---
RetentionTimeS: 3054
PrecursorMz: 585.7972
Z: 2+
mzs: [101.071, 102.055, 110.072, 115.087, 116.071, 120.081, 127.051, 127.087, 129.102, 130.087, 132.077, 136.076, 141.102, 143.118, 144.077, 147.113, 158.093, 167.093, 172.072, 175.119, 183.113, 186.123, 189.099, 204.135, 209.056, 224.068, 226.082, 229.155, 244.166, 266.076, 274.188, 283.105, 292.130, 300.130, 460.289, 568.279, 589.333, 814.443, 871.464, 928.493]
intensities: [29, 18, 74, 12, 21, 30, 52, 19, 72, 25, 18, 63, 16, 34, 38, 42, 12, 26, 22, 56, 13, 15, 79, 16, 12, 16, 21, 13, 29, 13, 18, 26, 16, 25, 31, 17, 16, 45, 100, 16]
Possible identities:
* (cam)-NQGPQESVVR	probable, 85%
PTMs: carbamidomethylation on the N-terminus | Elemental formula: C47H79N17O18 | Monoisotopic mass: 1169.5789 Da | Mass error: +0.8 ppm | Matched intensity: 36% | Bond coverage: 7 of 9 | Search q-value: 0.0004 | From protein: Periplakin (PPL, O60437) | Precursor neutral mass: 1169.580 Da
Ion assignments: 101.071 -> imm Q; 102.055 -> imm E; 144.077 -> a(1); 158.093 -> y(1)-NH3; 172.072 -> b(1); 175.119 -> y(1); 274.188 -> y(2); 283.105 -> b(2)-NH3; 300.130 -> b(2); 460.289 -> y(4); 589.333 -> y(5); 814.443 -> y(7); 871.464 -> y(8)

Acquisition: Organism: Homo sapiens. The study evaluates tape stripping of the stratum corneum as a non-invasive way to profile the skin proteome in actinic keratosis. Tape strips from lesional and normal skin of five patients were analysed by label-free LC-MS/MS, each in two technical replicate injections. Experimental condition: material: skin stratum corneum (tape strip); clinical group: actinic keratosis lesion. Protease for the digest: trypsin. The fragmentation method was HCD, and the measurements were made on Q Exactive.